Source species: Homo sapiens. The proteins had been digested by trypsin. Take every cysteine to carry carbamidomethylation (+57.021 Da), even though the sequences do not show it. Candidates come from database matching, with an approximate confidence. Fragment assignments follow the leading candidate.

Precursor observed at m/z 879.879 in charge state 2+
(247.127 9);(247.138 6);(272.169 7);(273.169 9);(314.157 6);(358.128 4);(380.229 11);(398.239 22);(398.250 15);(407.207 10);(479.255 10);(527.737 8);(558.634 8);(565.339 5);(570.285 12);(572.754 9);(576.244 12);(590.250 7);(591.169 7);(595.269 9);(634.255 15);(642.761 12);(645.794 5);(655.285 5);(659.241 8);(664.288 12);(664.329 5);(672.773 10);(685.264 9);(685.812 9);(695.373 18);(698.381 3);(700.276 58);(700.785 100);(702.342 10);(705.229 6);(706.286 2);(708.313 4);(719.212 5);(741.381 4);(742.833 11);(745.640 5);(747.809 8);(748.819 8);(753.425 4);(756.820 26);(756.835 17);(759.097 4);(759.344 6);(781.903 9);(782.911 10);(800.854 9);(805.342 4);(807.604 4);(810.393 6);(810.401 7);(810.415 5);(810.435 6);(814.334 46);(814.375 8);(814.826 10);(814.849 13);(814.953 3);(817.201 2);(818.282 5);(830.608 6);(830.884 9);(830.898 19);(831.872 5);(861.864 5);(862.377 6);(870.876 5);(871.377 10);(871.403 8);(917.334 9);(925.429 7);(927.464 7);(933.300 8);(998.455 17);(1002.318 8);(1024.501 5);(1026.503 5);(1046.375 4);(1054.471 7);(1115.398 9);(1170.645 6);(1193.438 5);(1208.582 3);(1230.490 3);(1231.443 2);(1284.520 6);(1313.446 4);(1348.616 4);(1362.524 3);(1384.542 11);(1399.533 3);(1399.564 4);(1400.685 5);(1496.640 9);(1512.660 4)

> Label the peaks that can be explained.
* 247.13 = y2
* 380.23 = b4-H2O
* 398.24 = b4
* 527.74 = b10^2+
* 576.24 = b11-H2O^2+
* 634.26 = b12-NH3^2+
* 642.76 = b12^2+
* 695.37 = b7
* 700.28 = b13^2+
* 747.81 = b14-H2O^2+
* 756.82 = b14^2+
* 810.40 = b8
* 814.33 = b15^2+
* 870.88 = prec-H2O^2+
* 871.38 = prec-NH3^2+
* 925.43 = b9
* 1046.38 = y9-H2O
* 1054.47 = b10
* 1193.44 = y10
* 1284.52 = b12
* 1399.56 = b13

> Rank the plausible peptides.
- KPATPAEDDEDDDIDL - firm, 99%

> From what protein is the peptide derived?
Elongation factor 1-delta (EEF1D, P29692), residues 144 to 159.

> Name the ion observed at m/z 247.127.
At m/z 247.127: y2, corresponding to the last 2 residues (DL), charge 1+.

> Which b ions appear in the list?
b4, b7, b8, b9, b10, b12, b13, b14 and b15.